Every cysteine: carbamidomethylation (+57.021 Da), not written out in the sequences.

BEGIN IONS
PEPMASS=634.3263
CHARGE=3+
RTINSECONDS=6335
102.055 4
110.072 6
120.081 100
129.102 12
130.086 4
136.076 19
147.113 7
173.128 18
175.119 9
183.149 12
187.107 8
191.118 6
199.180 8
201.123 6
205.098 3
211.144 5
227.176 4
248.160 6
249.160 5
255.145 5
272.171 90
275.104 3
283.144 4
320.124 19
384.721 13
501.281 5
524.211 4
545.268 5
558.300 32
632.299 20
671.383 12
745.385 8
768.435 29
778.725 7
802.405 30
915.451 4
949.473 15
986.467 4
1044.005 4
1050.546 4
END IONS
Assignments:
120.081,imm(F)
272.171,y2
558.300,y6
768.435,y8
384.721,y8²⁺
183.149,internal PL-CO
671.383,y7
175.119,y1
199.180,a2
501.281,y5
255.145,y2-NH3
211.144,internal PL
227.176,b2
986.467,b9
102.055,imm(E)
Assignment: LLETEEEAAFPLGGATPR, probability 0.90
Elemental formula: C84H133N21O29 | Explained intensity: 60% | Backbone bonds with an ion: 8 of 17 | Taxon: Mus musculus | Order not shown by the fragments: E3-A9, G14-T16
Likely interfering peptide: DGFFGLSASDPR, 2+, precursor 634.80. Ions: b3 320.124, b5 524.211, y5 545.268, y6 632.299, y7 745.385, y8 802.405, y9 949.473

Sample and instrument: Sample origin: Mus musculus. Recorded for this sample: genotype: wild type; material: lung; extract: integral membrane fraction (carbonate-extracted); time: adult. Enzyme used for proteolysis: trypsin.